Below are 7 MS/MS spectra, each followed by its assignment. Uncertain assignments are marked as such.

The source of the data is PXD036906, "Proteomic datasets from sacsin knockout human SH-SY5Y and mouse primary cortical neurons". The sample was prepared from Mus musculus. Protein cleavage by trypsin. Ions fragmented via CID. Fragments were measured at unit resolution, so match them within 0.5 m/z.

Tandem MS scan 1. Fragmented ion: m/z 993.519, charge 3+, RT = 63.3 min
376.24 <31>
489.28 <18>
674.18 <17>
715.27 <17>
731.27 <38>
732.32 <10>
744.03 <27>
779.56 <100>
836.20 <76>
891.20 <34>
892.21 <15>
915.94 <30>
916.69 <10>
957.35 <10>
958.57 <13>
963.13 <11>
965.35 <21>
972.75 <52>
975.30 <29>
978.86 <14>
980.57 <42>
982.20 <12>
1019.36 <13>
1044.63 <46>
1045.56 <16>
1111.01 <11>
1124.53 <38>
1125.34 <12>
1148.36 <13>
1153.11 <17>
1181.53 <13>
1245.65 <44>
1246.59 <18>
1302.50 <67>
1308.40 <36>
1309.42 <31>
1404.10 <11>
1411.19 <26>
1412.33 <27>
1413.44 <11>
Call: (tmt)-GNVRPFPVTMTGAIC(cam)EQC(cam)GGQIK(tmt), 0.99
Species: Mus musculus
Order taken from the database: G1-T11
Ions assigned: 376.24 is y1; 489.28 is y2; 674.18 is y4; 731.27 is y5; 1019.36 is y7; 1148.36 is y8; 1308.40 is y9; 715.27 is b11++; 744.03 is b12++; 779.56 is b13++; 836.20 is b14++; 915.94 is b15++; 980.57 is b16++; 1044.63 is b17++; 1124.53 is b18++; 1181.53 is b20++; 1245.65 is b21++; 1302.50 is b22++; 891.20 is y6 or y14++; 1153.11 is b19++ or y19-H2O++; 732.32 is y5 M+1; 1309.42 is y9 M+1

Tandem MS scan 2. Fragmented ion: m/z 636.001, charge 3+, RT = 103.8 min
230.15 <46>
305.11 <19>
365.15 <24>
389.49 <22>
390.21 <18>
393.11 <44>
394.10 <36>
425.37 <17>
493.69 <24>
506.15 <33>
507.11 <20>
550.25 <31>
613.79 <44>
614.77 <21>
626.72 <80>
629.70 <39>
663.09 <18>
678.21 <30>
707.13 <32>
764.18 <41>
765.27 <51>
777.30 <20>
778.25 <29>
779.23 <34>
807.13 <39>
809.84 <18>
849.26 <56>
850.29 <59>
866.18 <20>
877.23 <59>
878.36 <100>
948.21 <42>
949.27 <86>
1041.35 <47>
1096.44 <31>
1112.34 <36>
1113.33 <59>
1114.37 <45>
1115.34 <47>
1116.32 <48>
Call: (tmt)-SYFSTNGIEYNIIR, 0.60
Ions assigned: 678.21 is y5; 493.69 is b7++; 550.25 is b8++; 809.84 is b12++

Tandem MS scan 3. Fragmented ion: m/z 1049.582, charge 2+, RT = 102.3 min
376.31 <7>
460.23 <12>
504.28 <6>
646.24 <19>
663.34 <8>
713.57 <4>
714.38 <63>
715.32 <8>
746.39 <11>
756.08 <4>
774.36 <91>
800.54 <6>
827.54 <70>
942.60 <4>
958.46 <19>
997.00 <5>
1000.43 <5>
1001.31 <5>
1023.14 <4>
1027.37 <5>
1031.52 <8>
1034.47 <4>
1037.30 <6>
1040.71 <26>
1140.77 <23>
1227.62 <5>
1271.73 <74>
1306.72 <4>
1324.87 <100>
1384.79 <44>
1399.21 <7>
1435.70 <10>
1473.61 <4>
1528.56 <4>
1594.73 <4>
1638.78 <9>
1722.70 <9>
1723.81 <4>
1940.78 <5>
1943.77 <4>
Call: (tmt)-TEWQPSPTDIPLQK(tmt), 0.99
Species: Mus musculus
Order taken from the database: T1-E2, P7-T8, P11-L12
Ions assigned: 376.31 is y1; 504.28 is y2; 714.38 is y4; 827.54 is y5; 942.60 is y6; 1140.77 is y8; 1227.62 is y9; 1324.87 is y10; 663.34 is y10++; 1638.78 is y12; 460.23 is b2; 646.24 is b3; 774.36 is b4; 958.46 is b6; 1271.73 is b9; 1384.79 is b10; 1594.73 is b12; 1722.70 is b13; 1306.72 is y10-H2O; 1435.70 is y11-NH3; 746.39 is a4; 1027.37 is a7; 1040.71 is parent-H2O++; 715.32 is y4 M+1; 1723.81 is b13 M+1

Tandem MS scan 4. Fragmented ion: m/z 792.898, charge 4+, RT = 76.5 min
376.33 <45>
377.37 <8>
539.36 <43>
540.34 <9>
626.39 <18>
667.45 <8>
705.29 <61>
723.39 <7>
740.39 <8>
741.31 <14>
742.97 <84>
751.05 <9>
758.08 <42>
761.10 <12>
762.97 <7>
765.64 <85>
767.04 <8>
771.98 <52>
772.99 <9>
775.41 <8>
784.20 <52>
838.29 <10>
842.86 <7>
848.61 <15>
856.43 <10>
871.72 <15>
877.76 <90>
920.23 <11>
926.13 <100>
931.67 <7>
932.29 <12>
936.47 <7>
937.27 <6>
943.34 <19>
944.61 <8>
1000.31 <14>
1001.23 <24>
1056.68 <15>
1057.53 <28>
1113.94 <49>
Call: (tmt)-VNTPGSQEEDSRPSSAQLLSDDSYK(tmt), 0.90
Species: Mus musculus
Order taken from the database: V1-R12, S14-A16, Q17-L18
Ions assigned: 376.33 is y1; 539.36 is y2; 626.39 is y3; 741.31 is y4; 856.43 is y5; 943.34 is y6; 1056.68 is y7; 771.98 is y12++; 765.64 is b12++; 936.47 is b16++; 1113.94 is b19++; 723.39 is y4-H2O; 762.97 is y12-H2O++; 848.61 is b14-H2O++; 377.37 is y1 M+1; 540.34 is y2 M+1

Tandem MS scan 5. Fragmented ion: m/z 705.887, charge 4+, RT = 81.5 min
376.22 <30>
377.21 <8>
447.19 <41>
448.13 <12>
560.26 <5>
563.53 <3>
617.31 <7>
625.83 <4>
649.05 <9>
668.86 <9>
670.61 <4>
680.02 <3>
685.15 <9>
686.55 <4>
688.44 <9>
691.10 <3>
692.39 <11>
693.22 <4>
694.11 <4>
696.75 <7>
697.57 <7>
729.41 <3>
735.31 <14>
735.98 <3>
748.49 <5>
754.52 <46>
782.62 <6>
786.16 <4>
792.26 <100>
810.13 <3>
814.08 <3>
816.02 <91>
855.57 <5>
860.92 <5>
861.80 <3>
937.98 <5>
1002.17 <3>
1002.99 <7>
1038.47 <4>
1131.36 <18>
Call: (tmt)-IDLLDDSC(cam)IK(tmt)NEEAEGLAK(tmt), 0.90
Species: Mus musculus
Order taken from the database: I1-E12, E13-E15
Ions assigned: 376.22 is y1; 447.19 is y2; 560.26 is y3; 617.31 is y4; 937.98 is b12++; 1131.36 is b16++; 729.41 is y5-NH3; 377.21 is y1 M+1; 448.13 is y2 M+1

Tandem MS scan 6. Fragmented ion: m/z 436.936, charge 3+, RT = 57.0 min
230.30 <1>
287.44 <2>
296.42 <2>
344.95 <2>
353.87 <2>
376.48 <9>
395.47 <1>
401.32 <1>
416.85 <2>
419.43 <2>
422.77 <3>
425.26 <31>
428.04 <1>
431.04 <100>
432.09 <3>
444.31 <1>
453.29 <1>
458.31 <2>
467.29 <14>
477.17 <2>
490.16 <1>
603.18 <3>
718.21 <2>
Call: (tmt)-FIIDNTK(tmt), 0.99
Species: Mus musculus
Order taken from the database: F1-I3, N5-T6
Ions assigned: 376.48 is y1; 603.18 is b3; 718.21 is b4; 467.29 is b6++; 431.04 is parent-H2O+++

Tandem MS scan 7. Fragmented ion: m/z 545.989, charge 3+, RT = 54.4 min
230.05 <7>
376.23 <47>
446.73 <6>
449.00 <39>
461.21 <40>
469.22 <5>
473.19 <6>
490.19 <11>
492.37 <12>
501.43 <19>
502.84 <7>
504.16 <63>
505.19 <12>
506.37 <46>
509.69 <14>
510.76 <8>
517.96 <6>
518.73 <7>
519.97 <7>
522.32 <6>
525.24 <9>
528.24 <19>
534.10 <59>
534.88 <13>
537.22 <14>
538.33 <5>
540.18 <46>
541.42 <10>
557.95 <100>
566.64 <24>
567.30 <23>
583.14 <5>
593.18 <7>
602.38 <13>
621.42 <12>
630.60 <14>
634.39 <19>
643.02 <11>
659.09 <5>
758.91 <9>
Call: (tmt)-NIC(cam)TLSTIQK(tmt), 0.90
Species: Mus musculus
Order taken from the database: N1-I8
Ions assigned: 376.23 is y1; 504.16 is y2; 566.64 is b8++; 557.95 is b8-H2O++; 501.43 is b7-H2O++ or y7-H2O++; 540.18 is parent-H2O+++; 505.19 is y2 M+1